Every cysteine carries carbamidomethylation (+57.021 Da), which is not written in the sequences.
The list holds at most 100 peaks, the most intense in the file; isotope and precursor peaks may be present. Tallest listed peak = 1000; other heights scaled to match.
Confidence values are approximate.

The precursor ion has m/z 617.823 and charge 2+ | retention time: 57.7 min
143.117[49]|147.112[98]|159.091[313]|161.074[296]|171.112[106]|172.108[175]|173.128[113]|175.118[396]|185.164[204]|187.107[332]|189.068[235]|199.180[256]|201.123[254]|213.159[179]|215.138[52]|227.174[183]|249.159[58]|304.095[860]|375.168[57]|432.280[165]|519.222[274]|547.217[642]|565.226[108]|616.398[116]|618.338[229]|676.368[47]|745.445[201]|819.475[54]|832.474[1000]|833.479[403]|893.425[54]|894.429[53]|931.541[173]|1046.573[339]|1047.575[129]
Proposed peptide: GMDVSEALTALK 99%
Mods: none; Share of listed intensity explained: 52%; Order not shown by the fragments: G1-M2, E6-L8, T9-L11
Annotation:
* 147.112 = y1
* 432.280 = y4
* 745.445 = y7
* 832.474 = y8
* 931.541 = y9
* 1046.573 = y10
* 189.068 = b2
* 304.095 = b3
* 161.074 = a2
* 187.107 = int VS
* 215.138 = int LT
* 833.479 = y8 iso1
* 1047.575 = y10 iso1

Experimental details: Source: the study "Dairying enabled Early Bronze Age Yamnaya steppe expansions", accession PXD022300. The sample: organism: Homo sapiens; material: dental calculus (ancient). Digestion was done with trypsin. Which instrument? Q Exactive HF.